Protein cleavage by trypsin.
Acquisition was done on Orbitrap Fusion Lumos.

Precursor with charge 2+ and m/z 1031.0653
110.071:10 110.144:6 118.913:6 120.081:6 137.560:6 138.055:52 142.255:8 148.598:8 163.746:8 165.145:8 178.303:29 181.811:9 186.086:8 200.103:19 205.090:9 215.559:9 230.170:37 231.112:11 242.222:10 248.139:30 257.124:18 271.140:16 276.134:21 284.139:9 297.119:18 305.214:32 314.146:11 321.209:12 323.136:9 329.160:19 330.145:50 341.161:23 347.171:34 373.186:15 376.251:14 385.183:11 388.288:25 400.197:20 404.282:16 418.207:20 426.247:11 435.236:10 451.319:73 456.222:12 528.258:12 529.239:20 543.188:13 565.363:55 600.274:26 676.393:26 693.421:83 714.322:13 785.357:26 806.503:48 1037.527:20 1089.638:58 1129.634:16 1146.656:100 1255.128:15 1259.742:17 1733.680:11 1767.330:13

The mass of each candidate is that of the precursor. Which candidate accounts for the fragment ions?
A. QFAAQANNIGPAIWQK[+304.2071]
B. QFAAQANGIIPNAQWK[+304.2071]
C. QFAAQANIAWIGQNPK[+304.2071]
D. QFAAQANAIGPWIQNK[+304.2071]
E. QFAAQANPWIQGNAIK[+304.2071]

D fits best. The number of matched b and y ions is 4 for A, 4 for B, 5 for C, 10 for D and 5 for E.

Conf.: 99%
Peaks accounted for:
m/z 120.081: F immonium
m/z 186.086: int(AN)
m/z 200.103: int(AQ)
m/z 248.139: a2
m/z 257.124: int(ANA)
m/z 271.140: int(AAQ)
m/z 276.134: b2
m/z 284.139: int(PW)
m/z 305.214: whole tag
m/z 314.146: int(QAN)
m/z 329.160: b3-H2O
m/z 330.145: b3-NH3
m/z 341.161: int(GPW)
m/z 347.171: b3
m/z 385.183: int(AQAN)
m/z 400.197: b4-H2O
m/z 418.207: b4
m/z 451.319: y1
m/z 528.258: b5-H2O
m/z 529.239: b5-NH3
m/z 565.363: y2
m/z 600.274: b6-NH3
m/z 676.393: y3-NH3
m/z 693.421: y3
m/z 714.322: b7-NH3
m/z 785.357: b8-NH3
m/z 806.503: y4
m/z 1089.638: y6
m/z 1129.634: y7-NH3
m/z 1146.656: y7
m/z 1259.742: y8